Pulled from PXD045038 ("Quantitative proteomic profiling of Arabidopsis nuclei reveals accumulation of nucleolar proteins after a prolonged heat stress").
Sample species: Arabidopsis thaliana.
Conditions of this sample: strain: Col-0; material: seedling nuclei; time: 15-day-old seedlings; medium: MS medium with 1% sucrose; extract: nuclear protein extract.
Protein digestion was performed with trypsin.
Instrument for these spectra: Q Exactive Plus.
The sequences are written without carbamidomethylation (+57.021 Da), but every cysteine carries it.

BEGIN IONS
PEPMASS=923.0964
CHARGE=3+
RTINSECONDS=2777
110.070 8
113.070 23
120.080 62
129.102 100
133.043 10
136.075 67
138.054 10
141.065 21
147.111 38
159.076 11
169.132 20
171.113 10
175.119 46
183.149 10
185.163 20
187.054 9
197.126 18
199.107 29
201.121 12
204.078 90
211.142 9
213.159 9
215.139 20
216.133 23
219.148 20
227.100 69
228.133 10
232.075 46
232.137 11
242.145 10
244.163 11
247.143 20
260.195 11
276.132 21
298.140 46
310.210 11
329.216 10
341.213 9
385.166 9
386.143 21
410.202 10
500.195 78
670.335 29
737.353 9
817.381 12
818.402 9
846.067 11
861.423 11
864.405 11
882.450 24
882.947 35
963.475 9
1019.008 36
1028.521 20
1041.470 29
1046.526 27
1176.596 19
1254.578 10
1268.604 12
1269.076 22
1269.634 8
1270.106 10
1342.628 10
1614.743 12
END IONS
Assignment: CAPEASDPVILSNASDVSHFGYFQR
Posterior probability: 0.90
Not ruled out: -
Elemental formula: C121H179N33O40S
Monoisotopic mass: 2766.2708 Da
Mass error: -1.2 ppm
Explained intensity: 42%
Cleavages seen: 8 of 24
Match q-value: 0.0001
Observed mass: 2766.267 Da
Order not shown by the fragments: C1-A2, P3-D7, P8-I10, S12-A14, S15-V17, S18-F20, G21-Q24
Assigned peaks: a2 at 204.078; int. PEASD at 500.195; imm. Y at 136.075; imm. F at 120.080; b2 at 232.075; int. APE at 298.140; y1 at 175.119; y18²⁺ at 1019.008; y5 at 670.335; y8 at 1041.470; y14 at 1614.743; y23²⁺ at 1268.604; int. PVI at 310.210; y23³⁺ at 846.067; y15²⁺ at 864.405; y11 at 1342.628; a1 at 133.043; imm. H at 110.070